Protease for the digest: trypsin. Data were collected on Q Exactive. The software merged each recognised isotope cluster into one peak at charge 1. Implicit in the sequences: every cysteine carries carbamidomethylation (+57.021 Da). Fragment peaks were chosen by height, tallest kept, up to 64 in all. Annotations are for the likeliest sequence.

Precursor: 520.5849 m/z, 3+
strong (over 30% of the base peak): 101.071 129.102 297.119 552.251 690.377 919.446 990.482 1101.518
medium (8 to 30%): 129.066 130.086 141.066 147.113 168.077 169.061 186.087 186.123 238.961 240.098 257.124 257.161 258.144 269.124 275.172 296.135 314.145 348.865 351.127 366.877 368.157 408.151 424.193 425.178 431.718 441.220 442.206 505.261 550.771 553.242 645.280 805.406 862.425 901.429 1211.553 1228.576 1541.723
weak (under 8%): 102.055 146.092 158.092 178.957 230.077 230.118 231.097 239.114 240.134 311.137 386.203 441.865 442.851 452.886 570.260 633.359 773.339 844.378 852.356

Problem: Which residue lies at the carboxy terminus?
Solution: Lysine, i.e. K.

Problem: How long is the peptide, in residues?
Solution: The peptide is 15 residues long.

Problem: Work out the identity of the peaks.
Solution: 147.113: y1 +K, 275.172: y2 +Q, 505.261: y4 +TE, 633.359: y5 +K, 690.377: y6 +G, 805.406: y7 +D, 862.425: y8 +G, 431.718: y8++, 919.446: y9 +G, 990.482: y10 +A, 186.087: b2 +QG, 314.145: b3 +Q, 442.206: b4 +Q, 570.260: b5 +Q, 129.102: y1-H2O, 130.086: y1-NH3, 257.161: y2-H2O, 258.144: y2-NH3, 386.203: y3-H2O, 901.429: y9-H2O, 1101.518: y11-NH3, 550.771: y11-H2O++, 1228.576: y12-H2O, 168.077: b2-H2O, 169.061: b2-NH3, 296.135: b3-H2O, 297.119: b3-NH3, 424.193: b4-H2O, 425.178: b4-NH3, 552.251: b5-H2O, 553.242: b5-NH3, 852.356: b9-H2O, 101.071: a1, 158.092: a2, 129.066: internal AG, 186.123: internal GK, 230.077: internal GGD, 231.097: internal TE, 257.124: internal QQ, 102.055: immonium E

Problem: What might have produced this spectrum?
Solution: QGQQQAGGDGKTEQK
Match probability: 99%

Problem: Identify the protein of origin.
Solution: Isoform 2 of Heterogeneous nuclear ribonucleoprotein U (HNRNPU, Q00839-2), residues 205 to 219.

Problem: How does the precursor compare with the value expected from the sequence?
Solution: m/z (calc) = 520.5851; error = -0.4 ppm.

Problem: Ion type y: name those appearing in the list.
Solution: y1, y2, y4, y5, y6, y7, y8, y9 and y10.